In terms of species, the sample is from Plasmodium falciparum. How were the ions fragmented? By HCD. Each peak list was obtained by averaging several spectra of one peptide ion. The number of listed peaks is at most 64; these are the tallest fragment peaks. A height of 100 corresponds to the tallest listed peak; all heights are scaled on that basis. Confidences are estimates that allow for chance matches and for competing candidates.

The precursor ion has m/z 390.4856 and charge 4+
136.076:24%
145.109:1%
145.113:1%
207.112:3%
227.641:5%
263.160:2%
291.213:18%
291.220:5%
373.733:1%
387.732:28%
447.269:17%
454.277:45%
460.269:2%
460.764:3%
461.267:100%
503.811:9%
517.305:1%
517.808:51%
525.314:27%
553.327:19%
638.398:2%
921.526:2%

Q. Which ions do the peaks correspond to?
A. 291.213 [y1 +K(itraq4)], 454.277 [y2 +Y], 227.641 [y2^2], 525.314 [y3 +A], 263.160 [y3^2], 638.398 [y4 +L], 387.732 [b4^2], 921.526 [b5 +F], 461.267 [b5^2], 517.808 [b6^2 +L], 553.327 [b7^2 +A], 136.076 [imm Y], 145.109 [intact tag]

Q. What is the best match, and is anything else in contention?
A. (itraq4)-IDK(itraq4)EFLAYK(itraq4)
Probability: 99%

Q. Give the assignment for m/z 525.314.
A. m/z 525.314: y3, the last 3 residues (AYK), charge 1+.

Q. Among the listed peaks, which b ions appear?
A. b4, b5, b6 and b7.

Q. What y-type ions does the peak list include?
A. y1, y2, y3 and y4.